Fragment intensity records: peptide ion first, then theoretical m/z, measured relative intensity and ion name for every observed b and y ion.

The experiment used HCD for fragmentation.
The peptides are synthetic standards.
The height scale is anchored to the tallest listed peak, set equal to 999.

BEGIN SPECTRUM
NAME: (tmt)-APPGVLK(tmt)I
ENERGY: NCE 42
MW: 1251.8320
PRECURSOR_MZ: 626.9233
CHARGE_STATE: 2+
# m/z  intensité  attribution
301.207  999  b1
952.639  400  y7
476.823  370  y7(2+)
489.360  350  y2
855.586  300  y6
602.444  270  y3
428.297  190  y6(2+)
758.534  180  y5
398.260  110  b2
651.403  60  b5
701.512  60  y4
552.334  40  b4
561.376  30  b7(2+)
764.487  30  b6
END SPECTRUM

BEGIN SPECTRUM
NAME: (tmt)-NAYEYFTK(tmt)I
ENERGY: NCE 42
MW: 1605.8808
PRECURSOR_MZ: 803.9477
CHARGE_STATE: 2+
# m/z  intensité  attribution
344.213  999  b1
707.356  889  b4
415.250  699  b2
578.314  490  b3
870.419  390  b5
489.360  350  y2
590.407  280  y3
737.476  210  y4
900.539  170  y5
1017.488  150  b6
1029.582  90  y6
1118.536  60  b7
1192.645  50  y7
1263.682  40  y8
END SPECTRUM

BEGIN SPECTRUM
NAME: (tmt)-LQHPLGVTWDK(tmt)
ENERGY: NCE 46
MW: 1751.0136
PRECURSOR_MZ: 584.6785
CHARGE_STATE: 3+
# m/z  intensité  attribution
471.313  999  b2
608.372  529  b3
343.254  460  b1
376.276  370  y1
491.303  230  y2
304.690  170  b3(2+)
677.382  100  y3
778.430  80  y4
353.216  40  b4(2+)
438.269  40  b6(2+)
934.520  30  y6
409.758  10  b5(2+)
875.530  10  b6
877.498  10  y5
END SPECTRUM

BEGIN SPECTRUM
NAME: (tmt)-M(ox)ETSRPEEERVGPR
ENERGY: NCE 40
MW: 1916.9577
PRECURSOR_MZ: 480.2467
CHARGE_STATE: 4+
# m/z  intensité  attribution
357.206  999  y6(2+)
534.775  909  y9(2+)
329.193  480  y3
292.685  410  y5(2+)
175.119  380  y1
428.262  350  y4
421.728  220  y7(2+)
437.897  220  y11(3+)
471.580  190  y12(3+)
486.249  170  y8(2+)
514.594  160  y13(3+)
356.853  90  y9(3+)
272.172  80  y2
408.886  70  y10(3+)
474.245  70  b6(2+)
377.206  60  b1
771.387  60  y13(2+)
425.718  30  b5(2+)
538.766  30  b7(2+)
214.634  20  y4(2+)
603.287  20  b8(2+)
706.866  20  y12(2+)
136.589  10  y2(2+)
END SPECTRUM

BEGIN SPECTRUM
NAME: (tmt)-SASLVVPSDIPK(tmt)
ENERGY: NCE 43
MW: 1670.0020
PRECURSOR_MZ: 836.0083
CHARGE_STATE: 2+
# m/z  intensité  attribution
473.328  999  y2
588.355  769  b4
475.271  689  b3
687.424  539  b5
317.202  240  b1
376.276  240  y1
388.239  220  b2
586.413  160  y3
786.492  160  b6
885.524  100  y6
788.472  20  y5
1085.604  20  b9
701.440  10  y4
984.593  10  y7
END SPECTRUM

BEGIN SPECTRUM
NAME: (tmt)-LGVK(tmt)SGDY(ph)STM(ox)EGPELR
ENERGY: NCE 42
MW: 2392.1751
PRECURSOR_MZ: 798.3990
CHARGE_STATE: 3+
# m/z  intensité  attribution
288.203  999  y2
558.345  909  b7(2+)
571.320  869  y5
175.119  699  y1
343.254  390  b1
400.276  370  b2
499.344  240  b3
428.805  230  b4(2+)
700.362  170  y6
679.860  150  b8(2+)
514.298  140  y4
472.321  110  b5(2+)
723.376  80  b9(2+)
500.831  70  b6(2+)
773.900  70  b10(2+)
856.602  30  b4
1115.682  30  b7
417.246  20  y3
END SPECTRUM

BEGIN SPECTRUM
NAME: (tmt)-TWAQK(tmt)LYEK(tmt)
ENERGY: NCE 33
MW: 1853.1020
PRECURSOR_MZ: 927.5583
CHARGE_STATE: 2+
# m/z  intensité  attribution
376.276  999  y1
762.453  609  y8(2+)
668.382  599  y3
331.218  579  b1
781.466  500  y4
505.318  470  y2
739.924  460  b8(2+)
1073.651  460  b5
588.334  390  b3
517.297  370  b2
716.393  370  b4
1186.735  330  b6
1478.841  290  b8
669.413  270  y7(2+)
1138.724  270  y5
1337.819  250  y7
1523.899  250  y8
1266.782  220  y6
1349.798  210  b7
633.895  160  y6(2+)
675.403  160  b7(2+)
593.871  130  b6(2+)
537.329  120  b5(2+)
569.865  120  y5(2+)
END SPECTRUM